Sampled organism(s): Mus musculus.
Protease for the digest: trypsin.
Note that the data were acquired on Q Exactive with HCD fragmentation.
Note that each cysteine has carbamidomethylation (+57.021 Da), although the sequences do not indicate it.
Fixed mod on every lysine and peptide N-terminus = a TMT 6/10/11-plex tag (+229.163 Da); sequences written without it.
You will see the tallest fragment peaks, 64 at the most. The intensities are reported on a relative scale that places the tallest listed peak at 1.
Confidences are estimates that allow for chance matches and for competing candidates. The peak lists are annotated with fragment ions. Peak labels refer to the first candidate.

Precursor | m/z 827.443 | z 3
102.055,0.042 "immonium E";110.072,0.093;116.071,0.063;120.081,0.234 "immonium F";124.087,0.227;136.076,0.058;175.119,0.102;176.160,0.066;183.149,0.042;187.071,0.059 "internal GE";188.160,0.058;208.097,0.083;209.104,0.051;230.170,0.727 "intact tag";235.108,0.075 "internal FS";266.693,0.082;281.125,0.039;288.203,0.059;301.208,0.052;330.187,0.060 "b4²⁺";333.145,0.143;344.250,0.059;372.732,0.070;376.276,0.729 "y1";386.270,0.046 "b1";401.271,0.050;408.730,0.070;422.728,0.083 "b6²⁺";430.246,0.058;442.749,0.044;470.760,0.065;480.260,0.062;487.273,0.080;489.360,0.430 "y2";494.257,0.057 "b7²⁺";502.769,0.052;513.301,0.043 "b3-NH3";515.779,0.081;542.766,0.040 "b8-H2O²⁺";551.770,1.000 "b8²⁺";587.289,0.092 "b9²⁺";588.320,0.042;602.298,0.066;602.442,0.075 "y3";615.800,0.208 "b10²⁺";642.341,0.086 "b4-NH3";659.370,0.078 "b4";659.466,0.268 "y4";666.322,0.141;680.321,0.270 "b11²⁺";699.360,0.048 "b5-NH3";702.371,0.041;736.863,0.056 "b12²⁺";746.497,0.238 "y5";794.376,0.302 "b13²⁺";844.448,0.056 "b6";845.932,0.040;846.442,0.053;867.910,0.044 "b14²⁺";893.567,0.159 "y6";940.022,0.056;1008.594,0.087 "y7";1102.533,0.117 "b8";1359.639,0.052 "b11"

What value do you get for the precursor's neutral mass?
2479.307 Da = 3 × (m/z − 1.00728).

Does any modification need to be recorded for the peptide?
Yes, it bears methylation on E7.

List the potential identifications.
  RSGEGQE[Methyl]DAGELDFSGLLK, probability 0.90

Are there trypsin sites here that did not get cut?
The sequence shows 1: after R1.

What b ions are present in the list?
b1, b4, b6, b7, b8, b9, b10, b11, b12, b13 and b14.